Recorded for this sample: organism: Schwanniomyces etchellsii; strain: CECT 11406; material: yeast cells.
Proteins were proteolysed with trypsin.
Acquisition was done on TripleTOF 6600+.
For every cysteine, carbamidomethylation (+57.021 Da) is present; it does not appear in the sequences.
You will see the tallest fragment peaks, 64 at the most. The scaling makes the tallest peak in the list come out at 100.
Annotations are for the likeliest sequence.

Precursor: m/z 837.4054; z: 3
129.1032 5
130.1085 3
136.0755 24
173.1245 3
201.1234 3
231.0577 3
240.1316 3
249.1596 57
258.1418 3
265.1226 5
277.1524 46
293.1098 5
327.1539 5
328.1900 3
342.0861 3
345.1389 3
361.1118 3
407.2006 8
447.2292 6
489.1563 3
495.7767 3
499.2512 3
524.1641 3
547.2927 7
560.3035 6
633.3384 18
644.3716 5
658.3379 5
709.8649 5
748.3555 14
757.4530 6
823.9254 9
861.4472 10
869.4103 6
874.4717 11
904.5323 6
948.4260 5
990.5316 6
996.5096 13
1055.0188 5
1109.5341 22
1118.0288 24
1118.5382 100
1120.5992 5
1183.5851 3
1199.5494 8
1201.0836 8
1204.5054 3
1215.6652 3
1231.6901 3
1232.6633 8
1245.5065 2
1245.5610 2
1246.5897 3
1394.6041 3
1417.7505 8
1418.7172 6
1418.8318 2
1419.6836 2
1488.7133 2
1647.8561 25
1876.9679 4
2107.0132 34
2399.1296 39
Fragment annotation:
447.23  y4
633.34  y6 +SV
748.36  y7 +D
861.45  y8 +L
1417.75  y12
823.93  y14 2+ +TQ
277.15  b2 +IY
249.16  a2
136.08  immonium Y
Rank 1: IYEDDEVTQWLEKLDSVSNAR
Certainty: strong
Modified residues: none
Cleavages seen: 7 of 20
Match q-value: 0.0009